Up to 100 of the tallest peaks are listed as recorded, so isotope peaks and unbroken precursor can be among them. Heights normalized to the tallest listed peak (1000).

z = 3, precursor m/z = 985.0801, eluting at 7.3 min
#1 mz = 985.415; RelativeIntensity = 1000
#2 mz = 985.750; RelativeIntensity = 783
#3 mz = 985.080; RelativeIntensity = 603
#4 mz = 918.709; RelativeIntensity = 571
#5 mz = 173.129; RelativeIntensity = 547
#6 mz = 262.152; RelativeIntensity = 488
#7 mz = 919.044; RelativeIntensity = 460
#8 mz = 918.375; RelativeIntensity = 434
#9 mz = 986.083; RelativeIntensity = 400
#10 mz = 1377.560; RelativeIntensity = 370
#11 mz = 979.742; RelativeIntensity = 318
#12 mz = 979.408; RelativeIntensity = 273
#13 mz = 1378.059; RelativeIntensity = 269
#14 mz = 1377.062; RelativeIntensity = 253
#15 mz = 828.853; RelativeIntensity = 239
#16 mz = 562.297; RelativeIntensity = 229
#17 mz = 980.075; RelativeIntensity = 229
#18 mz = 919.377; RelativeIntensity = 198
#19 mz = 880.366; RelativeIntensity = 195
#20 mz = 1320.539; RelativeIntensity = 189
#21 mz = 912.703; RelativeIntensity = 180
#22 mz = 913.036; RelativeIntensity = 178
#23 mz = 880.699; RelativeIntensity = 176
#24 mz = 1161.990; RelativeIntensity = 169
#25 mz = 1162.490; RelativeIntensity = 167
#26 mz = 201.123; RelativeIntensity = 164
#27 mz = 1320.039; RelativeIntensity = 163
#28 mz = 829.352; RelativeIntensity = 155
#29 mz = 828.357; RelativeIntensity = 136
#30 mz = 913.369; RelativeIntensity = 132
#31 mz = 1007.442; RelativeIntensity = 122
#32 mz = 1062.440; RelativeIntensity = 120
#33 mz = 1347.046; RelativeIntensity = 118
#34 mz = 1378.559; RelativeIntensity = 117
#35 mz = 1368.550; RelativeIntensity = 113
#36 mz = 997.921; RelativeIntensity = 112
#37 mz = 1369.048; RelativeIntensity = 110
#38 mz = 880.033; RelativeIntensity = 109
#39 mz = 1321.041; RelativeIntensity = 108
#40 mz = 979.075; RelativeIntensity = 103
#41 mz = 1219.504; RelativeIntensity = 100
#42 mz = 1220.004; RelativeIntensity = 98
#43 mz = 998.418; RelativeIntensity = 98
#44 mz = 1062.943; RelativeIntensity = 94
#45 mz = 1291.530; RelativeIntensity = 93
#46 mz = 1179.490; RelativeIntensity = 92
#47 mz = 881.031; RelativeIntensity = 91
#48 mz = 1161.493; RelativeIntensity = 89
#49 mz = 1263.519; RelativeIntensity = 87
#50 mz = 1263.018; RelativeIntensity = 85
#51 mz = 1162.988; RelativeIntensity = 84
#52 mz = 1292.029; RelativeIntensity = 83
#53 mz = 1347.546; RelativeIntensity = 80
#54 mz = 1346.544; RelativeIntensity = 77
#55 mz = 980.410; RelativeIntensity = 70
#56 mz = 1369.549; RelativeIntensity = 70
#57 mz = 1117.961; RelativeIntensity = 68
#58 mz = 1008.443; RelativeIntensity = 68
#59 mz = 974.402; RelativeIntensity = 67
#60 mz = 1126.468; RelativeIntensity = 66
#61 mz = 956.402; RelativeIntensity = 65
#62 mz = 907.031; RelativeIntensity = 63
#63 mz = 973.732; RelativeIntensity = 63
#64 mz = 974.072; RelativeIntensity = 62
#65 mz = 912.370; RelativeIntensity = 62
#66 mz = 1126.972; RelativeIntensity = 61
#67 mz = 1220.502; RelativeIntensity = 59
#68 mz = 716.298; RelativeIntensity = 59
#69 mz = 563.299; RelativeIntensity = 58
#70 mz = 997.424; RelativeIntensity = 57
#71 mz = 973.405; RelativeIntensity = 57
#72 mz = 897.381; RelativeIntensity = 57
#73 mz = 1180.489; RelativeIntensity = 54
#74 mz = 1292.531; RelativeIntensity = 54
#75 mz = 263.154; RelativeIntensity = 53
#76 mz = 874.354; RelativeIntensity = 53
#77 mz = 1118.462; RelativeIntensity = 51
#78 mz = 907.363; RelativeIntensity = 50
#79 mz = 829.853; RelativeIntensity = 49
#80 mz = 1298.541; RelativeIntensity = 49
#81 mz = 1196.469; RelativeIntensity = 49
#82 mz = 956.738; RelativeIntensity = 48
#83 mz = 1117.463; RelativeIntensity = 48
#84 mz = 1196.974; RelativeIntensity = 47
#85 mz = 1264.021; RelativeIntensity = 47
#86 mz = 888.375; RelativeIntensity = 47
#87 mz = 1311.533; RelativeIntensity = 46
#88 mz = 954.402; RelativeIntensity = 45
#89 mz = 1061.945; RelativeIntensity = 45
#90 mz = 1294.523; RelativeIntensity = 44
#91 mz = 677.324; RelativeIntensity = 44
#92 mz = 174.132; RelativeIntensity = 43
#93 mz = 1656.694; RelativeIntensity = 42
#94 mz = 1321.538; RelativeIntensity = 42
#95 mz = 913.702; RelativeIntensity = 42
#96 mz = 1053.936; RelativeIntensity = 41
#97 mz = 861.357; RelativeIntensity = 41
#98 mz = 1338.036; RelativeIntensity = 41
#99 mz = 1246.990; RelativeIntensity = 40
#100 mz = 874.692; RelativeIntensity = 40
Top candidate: SLNGGSDAQESNHPQHN[+0.9840]GDSNEDGKDSR (confident, 99%)
Modified residues: deamidation on N17 | Calculated mass: 2952.2102 Da | Intensity explained: 88% | Bond coverage: 19 of 27 | Protein: PC4 and SFRS1-interacting protein (Psip1, Q99JF8) | Protein positions: 475-502 | Organism: Mus musculus | Order taken from the database: S1-L2, P14-Q15, G18-D19, S20-E22, G24-D26, S27-R28
Peak identities: y2 +SR 262.152, y5 +GKD 562.297, y6 +D 677.324, y9 +SNE 1007.442, y11 +GD 1179.490, y12 +N[+0.9840] 1294.523, y13(2+) +H 716.298, y15 +PQ 1656.694, y15(2+) 828.853, y16(2+) +H 897.381, y17(2+) +N 954.402, y18(2+) +S 997.921, y19(2+) +E 1062.440, y20(2+) +Q 1126.468, y21(2+) +A 1161.990, y22(2+) +D 1219.504, y23(2+) +S 1263.018, y24(2+) +G 1291.530, y25(2+) +G 1320.039, y25(3+) 880.366, y26(2+) +N 1377.062, y26(3+) 918.375, b2 +SL 201.123, b23(2+) 1196.469, b26(2+) +GKD 1346.544, y11-H2O 1161.493, y20-H2O(2+) 1117.463, y26-NH3(2+) 1368.550, b26-NH3(2+) 1338.036, a2 173.129, p-H2O(3+) 979.075, p-NH3(3+) 979.408, p(3+) 985.080, a2 iso1 174.132, y2 iso1 263.154, y5 iso1 563.299, y15(2+) iso1 829.352, y15(2+) iso2 829.853, y25(3+) iso1 880.699, y25(3+) iso2 881.031, y26(3+) iso1 918.709, y26(3+) iso2 919.044, y26(3+) iso3 919.377, p-NH3(3+) iso1 979.742, p-NH3(3+) iso2 980.075, p-NH3(3+) iso3 980.410, p(3+) iso1 985.415, p(3+) iso2 985.750, p(3+) iso3 986.083, y18(2+) iso1 998.418, y9 iso1 1008.443, y19(2+) iso1 1062.943, y20-H2O(2+) iso1 1117.961, y20-H2O(2+) iso2 1118.462, y20(2+) iso1 1126.972, y21(2+) iso1 1162.490, y21(2+) iso2 1162.988, y11 iso1 1180.489, b23(2+) iso1 1196.974, y22(2+) iso1 1220.004, y22(2+) iso2 1220.502, y23(2+) iso1 1263.519, y23(2+) iso2 1264.021, y24(2+) iso1 1292.029, y24(2+) iso2 1292.531, y25(2+) iso1 1320.539, y25(2+) iso2 1321.041, y25(2+) iso3 1321.538, b26(2+) iso1 1347.046, b26(2+) iso2 1347.546, y26-NH3(2+) iso1 1369.048, y26-NH3(2+) iso2 1369.549, y26(2+) iso1 1377.560, y26(2+) iso2 1378.059, y26(2+) iso3 1378.559

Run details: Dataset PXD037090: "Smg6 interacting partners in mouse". The sample was obtained from Mus musculus. Sample conditions: material: chromatoid body from testis; genotype: Smg6 germ-cell conditional knockout (Ngn3-Cre); extract: DDX4 immunoprecipitation (chromatoid body isolation). Protease for the digest: trypsin. Precursors were fragmented using HCD; instrument: LTQ Orbitrap Elite.